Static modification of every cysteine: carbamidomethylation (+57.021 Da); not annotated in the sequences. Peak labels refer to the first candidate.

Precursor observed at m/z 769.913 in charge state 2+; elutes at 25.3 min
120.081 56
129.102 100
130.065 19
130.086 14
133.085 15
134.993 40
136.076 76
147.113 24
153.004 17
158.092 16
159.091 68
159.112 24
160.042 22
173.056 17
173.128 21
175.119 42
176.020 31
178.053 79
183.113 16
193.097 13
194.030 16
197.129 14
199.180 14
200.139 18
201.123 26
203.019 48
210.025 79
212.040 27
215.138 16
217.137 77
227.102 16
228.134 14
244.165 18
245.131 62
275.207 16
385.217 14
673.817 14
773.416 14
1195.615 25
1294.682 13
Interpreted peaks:
- y1 +K, 147.11
- y2 +K, 275.21
- y10, 1195.62
- y11 +V, 1294.68
- b2 +ML, 245.13
- y1-H2O, 129.10
- y1-NH3, 130.09
- a2, 217.14
- Y immonium, 136.08
Possible peptides:
1) MLVTDLEYALDKK - probable, 90%
Mods: none | Molecular formula: C69H115N15O22S | Monoisotopic mass: 1537.8062 Da | Intensity explained: 33% | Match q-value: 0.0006 | From protein: Nonsense-mediated mRNA decay factor SMG7 (Smg7, Q5RJH6) | Observed mass: 1537.811 Da | Order not fixed by the main ion series: M1-L2, T4-D11

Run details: Sample organism: Mus musculus. Sample conditions: material: testis lysate; treatment: immunoprecipitation with anti-SMG7. The peptides come from proteins digested with trypsin. Recorded with HCD fragmentation (instrument: LTQ Orbitrap Elite).